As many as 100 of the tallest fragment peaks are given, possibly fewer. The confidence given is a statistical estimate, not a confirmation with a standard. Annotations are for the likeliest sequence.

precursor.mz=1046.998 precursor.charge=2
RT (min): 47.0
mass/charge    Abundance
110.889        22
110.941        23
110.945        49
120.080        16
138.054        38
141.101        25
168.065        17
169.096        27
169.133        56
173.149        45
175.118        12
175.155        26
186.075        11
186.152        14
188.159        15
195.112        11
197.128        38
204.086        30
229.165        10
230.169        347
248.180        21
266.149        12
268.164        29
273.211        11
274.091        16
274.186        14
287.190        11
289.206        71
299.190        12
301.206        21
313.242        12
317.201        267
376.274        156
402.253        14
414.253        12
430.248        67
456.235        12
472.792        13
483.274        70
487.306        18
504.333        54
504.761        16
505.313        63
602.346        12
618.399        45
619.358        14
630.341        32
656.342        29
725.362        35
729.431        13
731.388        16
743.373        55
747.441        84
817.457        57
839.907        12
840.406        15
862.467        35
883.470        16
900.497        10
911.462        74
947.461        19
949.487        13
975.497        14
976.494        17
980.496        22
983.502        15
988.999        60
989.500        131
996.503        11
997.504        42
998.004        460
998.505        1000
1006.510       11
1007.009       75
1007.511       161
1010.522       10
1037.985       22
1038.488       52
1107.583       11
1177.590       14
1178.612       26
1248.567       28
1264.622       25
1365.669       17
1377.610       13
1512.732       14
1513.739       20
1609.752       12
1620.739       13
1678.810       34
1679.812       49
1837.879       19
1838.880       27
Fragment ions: y1 +K[TMT6plex] = 376.274; y2 +E = 505.313; y3 +I = 618.399; y4 +E = 747.441; y5 +D = 862.467; y7 +EW = 1177.590; y8 +S = 1264.622; y9 +T = 1365.669; y10 +F = 1512.732; b1 +[TMT6plex]-S = 317.201; b2 +P = 414.253; y2-H2O = 487.306; y4-H2O = 729.431; y12-H3PO4 = 1678.810; y12-H3PO4(2+) = 839.907; b3-H3PO4 = 483.274; b4-H3PO4 = 630.341; b5-H3PO4 = 731.388; b7-H3PO4 = 947.461; b9-H3PO4 = 1248.567; b10-H3PO4 = 1377.610; a1 = 289.206; parent-H3PO4(2+) = 998.004; parent-H2O(2+) = 1037.985; parent-NH3(2+) = 1038.488; Imm-F = 120.080; tag ion = 230.169; y12-H3PO4(2+) iso1 = 840.406; parent-H3PO4(2+) iso1 = 998.505; y10 iso1 = 1513.739; y12-H3PO4 iso1 = 1679.812
Peptide: [TMT6plex]-SPS[Phospho]FTSEWDEIEK[TMT6plex] [99%]
Mods: a TMT 6/10/11-plex tag on the N-terminus, phosphorylation on S3 and a TMT 6/10/11-plex tag on K13
Molecular formula: C85[13C]8H140N17[15N]2O33P
Theoretical neutral mass: 2091.9808 Da
Bonds covered: 11 of 12
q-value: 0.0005
Species: Danio rerio
Precursor neutral mass: 2091.981 Da
Order taken from the database: E7-W8

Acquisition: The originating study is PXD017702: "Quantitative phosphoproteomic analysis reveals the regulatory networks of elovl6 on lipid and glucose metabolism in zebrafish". Taxonomy: Danio rerio. Recorded for this sample: material: liver; extract: IMAC phosphopeptide enrichment; tmt mix: wild type and elovl6 knockout livers. Enzymatic digestion was performed using trypsin. Peptides were fragmented with HCD and the spectra were recorded on Q Exactive Plus.